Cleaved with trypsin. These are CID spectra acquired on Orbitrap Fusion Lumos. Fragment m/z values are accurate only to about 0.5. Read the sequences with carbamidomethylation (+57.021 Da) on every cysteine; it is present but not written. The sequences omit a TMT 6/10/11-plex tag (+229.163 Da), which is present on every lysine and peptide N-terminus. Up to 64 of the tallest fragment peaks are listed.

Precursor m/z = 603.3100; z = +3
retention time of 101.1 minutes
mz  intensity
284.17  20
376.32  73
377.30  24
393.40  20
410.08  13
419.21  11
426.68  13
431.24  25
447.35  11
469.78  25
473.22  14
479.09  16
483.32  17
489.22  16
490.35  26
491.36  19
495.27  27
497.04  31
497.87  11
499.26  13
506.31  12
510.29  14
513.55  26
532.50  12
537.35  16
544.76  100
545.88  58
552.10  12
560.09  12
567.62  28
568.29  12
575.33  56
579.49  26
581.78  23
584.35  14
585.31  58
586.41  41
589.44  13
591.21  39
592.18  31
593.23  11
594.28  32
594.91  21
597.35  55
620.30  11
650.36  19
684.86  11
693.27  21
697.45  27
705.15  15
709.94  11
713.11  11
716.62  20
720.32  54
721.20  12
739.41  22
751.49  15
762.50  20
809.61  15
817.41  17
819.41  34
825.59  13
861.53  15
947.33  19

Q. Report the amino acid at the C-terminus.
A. Arginine (R)

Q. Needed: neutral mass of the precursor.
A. It is 1806.908 Da, since (m/z − 1.00728) × 3 gives that value.

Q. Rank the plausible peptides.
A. FQSIGVQVEDDWR - 0.99

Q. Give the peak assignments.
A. 591.21 (y4), 720.32 (y5), 819.41 (y6), 716.62 (y12^2), 762.50 (b5), 861.53 (b6), 431.24 (b6^2), 495.27 (b7^2), 544.76 (b8^2), 817.41 (b12^2), 575.33 (b3-NH3), 597.35 (p-H2O^3), 721.20 (y5 isotope)

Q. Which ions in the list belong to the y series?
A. y4, y5, y6 and y12.

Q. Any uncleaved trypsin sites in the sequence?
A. No missed sites.

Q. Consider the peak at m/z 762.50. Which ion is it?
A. The peak at m/z 762.50 comes from b5, that is, the first 5 residues (FQSIG), charge 1+.